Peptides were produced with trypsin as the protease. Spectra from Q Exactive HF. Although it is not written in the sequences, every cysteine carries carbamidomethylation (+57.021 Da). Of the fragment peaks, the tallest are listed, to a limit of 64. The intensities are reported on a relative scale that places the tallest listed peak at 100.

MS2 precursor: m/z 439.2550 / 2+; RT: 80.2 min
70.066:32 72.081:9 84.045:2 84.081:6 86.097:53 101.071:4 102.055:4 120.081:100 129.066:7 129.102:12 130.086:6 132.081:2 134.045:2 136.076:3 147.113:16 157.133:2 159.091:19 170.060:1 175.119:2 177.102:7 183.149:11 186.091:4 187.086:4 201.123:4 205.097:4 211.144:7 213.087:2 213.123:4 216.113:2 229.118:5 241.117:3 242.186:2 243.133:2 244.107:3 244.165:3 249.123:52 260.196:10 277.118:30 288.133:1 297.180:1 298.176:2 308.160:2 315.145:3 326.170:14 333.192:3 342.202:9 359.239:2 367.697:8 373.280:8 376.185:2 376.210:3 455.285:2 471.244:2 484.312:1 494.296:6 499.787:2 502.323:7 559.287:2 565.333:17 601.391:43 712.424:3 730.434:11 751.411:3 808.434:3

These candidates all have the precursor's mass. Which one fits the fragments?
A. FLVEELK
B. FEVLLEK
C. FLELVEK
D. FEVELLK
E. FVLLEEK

D. b and y ions matched to peaks: 3 for A, 6 for B, 2 for C, 8 for D and 2 for E.

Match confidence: 99%
Ions assigned:
imm. F: 120.081
imm. L/I: 86.097
a2: 249.123
y5: 601.391
b2: 277.118
y1: 147.113
y1-18: 129.102
y6: 730.434
y2: 260.196
int VEL: 342.202
imm. V: 72.081
y3: 373.280
y4: 502.323
y1-17: 130.086
imm. K-17: 84.081
int EV: 229.118
int EV-28: 201.123
imm. E: 102.055
y6-18: 712.424
int VELL: 455.285
y2-18: 242.186
int EL: 243.133
int EVEL: 471.244
imm. E-18: 84.045
b3: 376.185
y4-18: 484.312
Likely also present: AGWASFIK/2 at m/z 440.24, with b2 129.066, b3 315.145, y4 494.296, y5 565.333, y6 751.411, y7 808.434